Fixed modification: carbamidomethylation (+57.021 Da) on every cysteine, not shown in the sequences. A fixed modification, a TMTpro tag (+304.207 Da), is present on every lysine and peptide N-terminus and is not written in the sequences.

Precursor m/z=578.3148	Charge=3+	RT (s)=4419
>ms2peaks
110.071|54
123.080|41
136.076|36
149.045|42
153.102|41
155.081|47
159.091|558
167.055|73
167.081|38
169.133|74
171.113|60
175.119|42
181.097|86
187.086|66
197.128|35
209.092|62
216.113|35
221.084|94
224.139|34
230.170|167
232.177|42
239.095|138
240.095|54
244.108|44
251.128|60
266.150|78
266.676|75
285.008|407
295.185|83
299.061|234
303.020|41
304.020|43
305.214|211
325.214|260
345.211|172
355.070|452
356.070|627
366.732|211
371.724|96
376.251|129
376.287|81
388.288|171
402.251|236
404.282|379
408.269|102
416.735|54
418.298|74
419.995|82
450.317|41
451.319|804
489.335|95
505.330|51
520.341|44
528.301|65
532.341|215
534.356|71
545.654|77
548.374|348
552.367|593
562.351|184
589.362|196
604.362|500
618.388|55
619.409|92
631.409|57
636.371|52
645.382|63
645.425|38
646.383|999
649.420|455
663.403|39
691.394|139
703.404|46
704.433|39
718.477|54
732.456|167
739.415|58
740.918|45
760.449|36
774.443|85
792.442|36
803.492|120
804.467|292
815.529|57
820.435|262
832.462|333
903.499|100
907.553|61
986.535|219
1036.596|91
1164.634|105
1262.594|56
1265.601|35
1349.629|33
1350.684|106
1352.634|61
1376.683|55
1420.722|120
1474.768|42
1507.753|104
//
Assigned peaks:
451.319 → y1
552.367 → y2
649.420 → y3
325.214 → y3^2
404.282 → b1
532.341 → b2
589.362 → b3
646.383 → b4
832.462 → b5
903.499 → b6
534.356 → y2-18
631.409 → y3-18
732.456 → y4-98
366.732 → y4-98^2
803.492 → y5-98
402.251 → y5-98^2
986.535 → b7-98
376.287 → a1
618.388 → a4
804.467 → a5
545.654 → p-98^3
216.113 → GW-28 internal
244.108 → GW internal
159.091 → immonium W
305.214 → cleaved tag
Candidate sequences:
  VQGGWAT[+79.9663]PTK (confidence 0.99)
Formula: C63[13C]14H124N15[15N]4O23P
Monoisotopic mass: 1731.9206 Da
Precursor mass error: +1.1 ppm
Backbone bonds with an ion: 9 of 9
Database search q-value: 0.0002
Source protein: Alpha-ketoglutarate-dependent dioxygenase alkB homolog 3 (Alkbh3, Q8K1E6)
Precursor neutral mass: 1731.923 Da

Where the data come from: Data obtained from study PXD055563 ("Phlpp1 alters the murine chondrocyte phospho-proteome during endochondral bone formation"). In terms of species, the sample is from Mus musculus. Experimental condition: material: chondrocytes; extract: phosphopeptide enriched (Fe-NTA); fraction: 04. Proteolysis: trypsin. Mass spectrometer: Orbitrap Fusion Lumos.